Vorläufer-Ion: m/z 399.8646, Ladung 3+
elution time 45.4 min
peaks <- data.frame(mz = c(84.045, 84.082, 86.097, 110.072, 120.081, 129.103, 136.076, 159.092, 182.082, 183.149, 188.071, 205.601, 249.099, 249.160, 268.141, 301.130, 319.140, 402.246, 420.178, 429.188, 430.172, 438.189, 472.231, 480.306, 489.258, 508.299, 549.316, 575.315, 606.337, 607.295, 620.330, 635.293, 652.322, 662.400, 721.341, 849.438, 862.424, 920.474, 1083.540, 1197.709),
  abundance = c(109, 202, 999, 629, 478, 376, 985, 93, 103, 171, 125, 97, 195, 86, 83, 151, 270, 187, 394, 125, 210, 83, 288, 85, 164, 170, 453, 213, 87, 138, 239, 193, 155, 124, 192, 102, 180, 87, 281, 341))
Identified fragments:
136.076 imm Y
110.072 imm H
120.081 imm F
472.231 b4-NH3
319.140 y2
430.172 y3-NH3
635.293 b5-NH3
862.424 b7-NH3
489.258 b4
652.322 b5
301.130 y2-H2O
429.188 y3-H2O
84.045 imm Q-NH3
182.082 y1
268.141 b2-NH3
Hits:
* QRFGYVQHY, probability 0.99
Modifications: none
Monoisotopic mass: 1196.5727 Da
Matched intensity: 43%
Cleavages seen: 4 of 8
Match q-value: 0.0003
From protein: Mitochondrial ribosome-associated GTPase 1 (MTG1, Q9BT17)
Organism: Homo sapiens

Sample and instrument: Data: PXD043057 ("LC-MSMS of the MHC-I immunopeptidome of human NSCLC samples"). The sample is from Homo sapiens. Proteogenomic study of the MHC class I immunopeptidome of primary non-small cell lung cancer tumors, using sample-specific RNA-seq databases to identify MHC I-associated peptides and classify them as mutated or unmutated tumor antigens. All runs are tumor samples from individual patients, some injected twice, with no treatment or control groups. Conditions of this sample: material: lung tumor tissue; clinical group: non-small cell lung carcinoma; extract: MHC class I immunoprecipitation (W6/32), eluted peptides. Digestion enzyme: none used. The mass spectrometer used for acquisition was orbitrap.